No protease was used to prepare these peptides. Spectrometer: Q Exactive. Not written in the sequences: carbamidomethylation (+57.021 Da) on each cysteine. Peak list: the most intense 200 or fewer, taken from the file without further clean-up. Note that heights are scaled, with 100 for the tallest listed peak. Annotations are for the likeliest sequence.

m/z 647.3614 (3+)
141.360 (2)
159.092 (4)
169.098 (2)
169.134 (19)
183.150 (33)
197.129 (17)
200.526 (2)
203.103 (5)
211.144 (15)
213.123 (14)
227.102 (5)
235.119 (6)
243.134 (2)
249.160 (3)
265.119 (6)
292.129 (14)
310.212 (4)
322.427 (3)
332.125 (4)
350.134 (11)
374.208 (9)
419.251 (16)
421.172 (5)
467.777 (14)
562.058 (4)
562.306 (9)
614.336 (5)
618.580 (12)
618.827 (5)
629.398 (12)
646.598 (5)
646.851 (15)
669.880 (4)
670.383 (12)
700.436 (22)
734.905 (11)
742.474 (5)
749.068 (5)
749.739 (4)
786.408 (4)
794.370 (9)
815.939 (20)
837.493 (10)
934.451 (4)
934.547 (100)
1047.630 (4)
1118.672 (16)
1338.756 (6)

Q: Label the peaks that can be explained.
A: 169.134 -> a2, 183.150 -> internal PI-CO, 197.129 -> b2, 211.144 -> internal PI, 235.119 -> internal PH, 292.129 -> internal GYA, 310.212 -> b3, 332.125 -> internal YEG-H2O, 350.134 -> internal YEG, 374.208 -> internal PIY, 419.251 -> y7 2+, 421.172 -> internal EGYA, 467.777 -> y8 2+, 614.336 -> y16 3+, 629.398 -> y5, 669.880 -> y12 2+, 700.436 -> y6, 815.939 -> y14 2+, 837.493 -> y7, 934.547 -> y8, 1047.630 -> y9, 1118.672 -> y10, 1338.756 -> y12

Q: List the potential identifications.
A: VPIYEGYALPHAILRLD
Confidence: 99%